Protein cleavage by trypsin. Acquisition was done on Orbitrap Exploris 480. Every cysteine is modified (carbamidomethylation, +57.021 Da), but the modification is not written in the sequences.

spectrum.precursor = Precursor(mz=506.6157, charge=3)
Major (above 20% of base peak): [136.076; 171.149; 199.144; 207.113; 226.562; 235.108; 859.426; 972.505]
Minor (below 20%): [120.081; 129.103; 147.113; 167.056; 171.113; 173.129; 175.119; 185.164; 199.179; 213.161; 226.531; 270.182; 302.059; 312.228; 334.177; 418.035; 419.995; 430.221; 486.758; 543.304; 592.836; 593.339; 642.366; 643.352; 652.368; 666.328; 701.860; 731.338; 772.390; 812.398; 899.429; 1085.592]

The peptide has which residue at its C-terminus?
K (lysine).

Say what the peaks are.
147.113 = y1, 643.352 = y6, 772.390 = y7, 859.426 = y8, 430.221 = y8(2+), 972.505 = y9, 486.758 = y9(2+), 1085.592 = y10, 543.304 = y10(2+), 592.836 = y11(2+), 642.366 = y12(2+), 235.108 = b2, 334.177 = b3, 593.339 = b11(2+), 129.103 = y1-H2O, 207.113 = a2, 171.113 = internal AV, 171.149 = internal VV-CO, 185.164 = internal VL-CO, 199.144 = internal VV, 213.161 = internal VL, 270.182 = internal AVV, 312.228 = internal VVL, 136.076 = imm(Y)

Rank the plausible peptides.
YAVVLLSEGRPGEK
P(correct): 99%

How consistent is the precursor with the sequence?
The deviation from the calculated m/z of 506.6156 is +0.2 ppm.